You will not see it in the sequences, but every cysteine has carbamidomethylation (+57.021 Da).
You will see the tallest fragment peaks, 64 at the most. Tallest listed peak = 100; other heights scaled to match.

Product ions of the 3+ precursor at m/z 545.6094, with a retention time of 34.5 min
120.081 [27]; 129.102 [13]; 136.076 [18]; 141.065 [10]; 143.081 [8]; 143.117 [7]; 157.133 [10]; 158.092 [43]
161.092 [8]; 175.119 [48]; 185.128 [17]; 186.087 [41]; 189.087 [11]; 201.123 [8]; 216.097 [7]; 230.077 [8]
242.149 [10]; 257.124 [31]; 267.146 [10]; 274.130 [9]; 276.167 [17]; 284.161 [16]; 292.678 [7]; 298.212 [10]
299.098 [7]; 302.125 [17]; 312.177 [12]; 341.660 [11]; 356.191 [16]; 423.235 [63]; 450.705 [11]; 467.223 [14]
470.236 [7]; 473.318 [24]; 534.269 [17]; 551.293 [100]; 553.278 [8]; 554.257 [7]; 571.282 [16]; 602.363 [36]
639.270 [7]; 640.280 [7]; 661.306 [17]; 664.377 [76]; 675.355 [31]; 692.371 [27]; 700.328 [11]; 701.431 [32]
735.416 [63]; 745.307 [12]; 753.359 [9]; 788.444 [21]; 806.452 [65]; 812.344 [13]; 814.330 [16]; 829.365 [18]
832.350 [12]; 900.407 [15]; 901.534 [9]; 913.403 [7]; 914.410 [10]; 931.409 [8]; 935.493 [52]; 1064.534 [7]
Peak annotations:
- y1, 175.119
- y2, 276.167
- y3, 423.235
- y4, 551.293
- y5, 664.377
- y6, 735.416
- y7, 806.452
- y8, 935.493
- y9, 1064.534
- b2, 186.087
- b3, 257.124
- b4, 356.191
- b5, 470.236
- b6, 571.282
- b7, 700.328
- b8, 829.365
- b9, 900.407
- y4-NH3, 534.269
- y4-H2O++, 267.146
- y7-H2O, 788.444
- b6-H2O, 553.278
- b6-NH3, 554.257
- b8-NH3, 812.344
- a2, 158.092
- int. AA, 143.081
- int. AL-CO, 157.133
- int. AL, 185.128
- int. NT, 216.097
- int. LQ, 242.149
- imm(F), 120.081
Rank 1: NAAVNTEEAALQFTR
Confidence in the match: secure
Other possibilities: none
Mods: none | Calculated monoisotopic mass: 1633.8060 Da | Mass error: +0.2 ppm | Share of listed intensity explained: 65% | Bonds covered: 13 of 14 | Species: Nezara viridula | Observed mass: 1633.806 Da | Residues whose order the peaks leave open: N1-A2

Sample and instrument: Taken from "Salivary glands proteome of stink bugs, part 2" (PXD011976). The sample was obtained from Nezara viridula. Sample conditions: material: salivary glands; sex and stage: mature female; extract: soluble protein extract, trypsin digest. The proteins underwent trypsin digestion. Recorded on Q Exactive Plus.